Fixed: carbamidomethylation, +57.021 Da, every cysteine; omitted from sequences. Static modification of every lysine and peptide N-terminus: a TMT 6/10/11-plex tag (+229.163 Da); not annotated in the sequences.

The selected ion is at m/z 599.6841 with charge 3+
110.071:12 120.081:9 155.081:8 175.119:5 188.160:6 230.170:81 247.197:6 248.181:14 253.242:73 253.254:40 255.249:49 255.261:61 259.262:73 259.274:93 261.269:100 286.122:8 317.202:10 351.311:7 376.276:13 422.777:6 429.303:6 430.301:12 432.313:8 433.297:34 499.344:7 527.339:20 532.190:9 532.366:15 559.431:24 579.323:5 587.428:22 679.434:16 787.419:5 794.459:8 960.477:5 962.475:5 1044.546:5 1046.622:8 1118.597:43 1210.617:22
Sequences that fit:
- KPGMMDFVGK (confident)
Formula: C73[13C]12H140N15[15N]3O19S2; Calculated monoisotopic mass: 1796.0297 Da; Intensity explained: 27%; Bonds covered: 6 of 9; Protein: Peroxisomal 3,2-trans-enoyl-CoA isomerase (MGAL_10B014158, A0A8B6FNX0); Protein's organism: Mytilus galloprovincialis; Order taken from the database: P2-M5
Matched peaks: [(230.17, "intact tag"), (433.30, "y(2)"), (559.43, "a(1)"), (587.43, "b(1)"), (1210.62, "y(9)"), (679.43, "y(4)"), (532.37, "y(3)"), (376.28, "y(1)"), (120.08, "immonium F"), (532.19, "int(PGMMD)"), (794.46, "y(5)"), (286.12, "int(PGM)")]

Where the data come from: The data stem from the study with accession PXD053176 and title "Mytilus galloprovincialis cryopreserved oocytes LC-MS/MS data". Derived from Mytilus galloprovincialis. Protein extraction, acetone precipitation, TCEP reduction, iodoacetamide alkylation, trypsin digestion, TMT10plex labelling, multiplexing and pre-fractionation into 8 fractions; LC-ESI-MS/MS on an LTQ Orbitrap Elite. The sample: material: oocytes; multiplexed conditions: seawater control, DMSO 1.5 M, ethylene glycol 1.5 M, each cryoprotectant with flash freezing or monitored slow freezing; fraction: 8. The digesting enzyme was trypsin. Source instrument: LTQ Orbitrap Elite.